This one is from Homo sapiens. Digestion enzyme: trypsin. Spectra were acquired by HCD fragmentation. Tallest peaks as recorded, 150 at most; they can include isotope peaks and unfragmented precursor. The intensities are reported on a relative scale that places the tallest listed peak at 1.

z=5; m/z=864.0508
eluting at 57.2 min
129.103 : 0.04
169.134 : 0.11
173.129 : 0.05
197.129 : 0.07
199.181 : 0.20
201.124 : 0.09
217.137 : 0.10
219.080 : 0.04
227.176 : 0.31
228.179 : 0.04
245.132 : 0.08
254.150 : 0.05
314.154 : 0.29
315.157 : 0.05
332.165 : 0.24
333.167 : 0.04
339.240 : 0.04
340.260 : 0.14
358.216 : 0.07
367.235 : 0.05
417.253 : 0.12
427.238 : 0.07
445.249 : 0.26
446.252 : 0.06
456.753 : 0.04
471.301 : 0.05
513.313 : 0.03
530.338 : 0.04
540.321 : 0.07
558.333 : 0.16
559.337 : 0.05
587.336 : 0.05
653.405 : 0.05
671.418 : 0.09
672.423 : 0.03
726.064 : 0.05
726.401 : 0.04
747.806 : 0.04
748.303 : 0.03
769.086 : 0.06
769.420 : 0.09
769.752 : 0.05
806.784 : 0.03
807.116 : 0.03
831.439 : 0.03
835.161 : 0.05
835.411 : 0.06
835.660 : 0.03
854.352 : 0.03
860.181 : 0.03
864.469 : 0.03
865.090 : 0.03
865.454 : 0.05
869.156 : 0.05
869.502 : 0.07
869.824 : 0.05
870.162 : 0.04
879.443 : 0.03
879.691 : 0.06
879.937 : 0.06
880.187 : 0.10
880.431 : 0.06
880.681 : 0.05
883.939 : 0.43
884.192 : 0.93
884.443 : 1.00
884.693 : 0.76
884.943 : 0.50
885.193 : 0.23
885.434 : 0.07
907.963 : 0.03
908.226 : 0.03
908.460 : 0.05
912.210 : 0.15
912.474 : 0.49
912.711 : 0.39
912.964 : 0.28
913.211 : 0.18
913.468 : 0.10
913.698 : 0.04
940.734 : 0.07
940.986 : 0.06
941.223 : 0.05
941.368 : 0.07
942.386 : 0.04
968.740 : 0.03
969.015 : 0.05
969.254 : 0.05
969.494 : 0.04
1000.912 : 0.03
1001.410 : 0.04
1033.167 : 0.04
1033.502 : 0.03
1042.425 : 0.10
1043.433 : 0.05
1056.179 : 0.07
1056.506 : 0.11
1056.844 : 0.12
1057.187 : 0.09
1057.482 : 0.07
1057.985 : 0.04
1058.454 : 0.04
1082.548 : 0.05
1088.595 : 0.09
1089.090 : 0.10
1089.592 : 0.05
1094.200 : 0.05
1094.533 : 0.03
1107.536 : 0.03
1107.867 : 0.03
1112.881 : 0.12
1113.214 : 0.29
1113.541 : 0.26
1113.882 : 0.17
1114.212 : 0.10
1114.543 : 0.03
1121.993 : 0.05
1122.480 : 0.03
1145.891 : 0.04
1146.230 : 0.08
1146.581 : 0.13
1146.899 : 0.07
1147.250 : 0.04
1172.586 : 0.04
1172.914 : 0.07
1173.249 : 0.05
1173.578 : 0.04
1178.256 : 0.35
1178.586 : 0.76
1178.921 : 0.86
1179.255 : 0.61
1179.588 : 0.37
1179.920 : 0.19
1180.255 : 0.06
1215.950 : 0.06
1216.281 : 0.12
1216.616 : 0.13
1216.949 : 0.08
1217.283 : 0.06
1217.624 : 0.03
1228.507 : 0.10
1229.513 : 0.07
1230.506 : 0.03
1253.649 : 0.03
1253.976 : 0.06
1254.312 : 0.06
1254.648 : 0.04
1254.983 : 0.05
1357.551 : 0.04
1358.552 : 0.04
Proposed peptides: {"LSMIILLPVGIANLKQIEKQLNSGTFHEWTSSSNMMER": "confident, 99%"}
Chemical formula: C190H311N51O57S3 | Bonds covered: 16 of 37 | Source protein: Serpin B11 (SERPINB11, Q96P15) | Residues: 243-280 | Stretches of unproven order: L1-S2, G10-I11, A12-L21, N22-F26, S32-R38
Annotated peaks:
854.352,y7
941.368,y8
1042.425,y9
1228.507,y10
1357.551,y11
747.806,y12^2
1000.912,y17^2
1056.179,y27^3
1112.881,y29^3
1145.891,y30^3
1178.256,y31^3
1215.950,y32^3
1253.649,y33^3
201.124,b2
332.165,b3
445.249,b4
558.333,b5
671.418,b6
314.154,b3-H2O
427.238,b4-H2O
540.321,b5-H2O
653.405,b6-H2O
173.129,a2
417.253,a4
530.338,a5
254.150,int PVG
340.260,int IIL
358.216,int MII
367.235,int LPVG
471.301,int MIIL
315.157,b3-H2O M+1
333.167,b3 M+1
446.252,b4 M+1
559.337,b5 M+1
672.423,b6 M+1
748.303,y12^2 M+1
1001.410,y17^2 M+1
1043.433,y9 M+1
1056.506,y27^3 M+1
1056.844,y27^3 M+2
1057.187,y27^3 M+3
1113.214,y29^3 M+1
1113.541,y29^3 M+2
1113.882,y29^3 M+3
1146.230,y30^3 M+1
1178.586,y31^3 M+1
1178.921,y31^3 M+2
1179.255,y31^3 M+3
1216.281,y32^3 M+1
1216.616,y32^3 M+2
1216.949,y32^3 M+3
1229.513,y10 M+1
1230.506,y10 M+2
1253.976,y33^3 M+1
1254.312,y33^3 M+2
1254.648,y33^3 M+3
1358.552,y11 M+1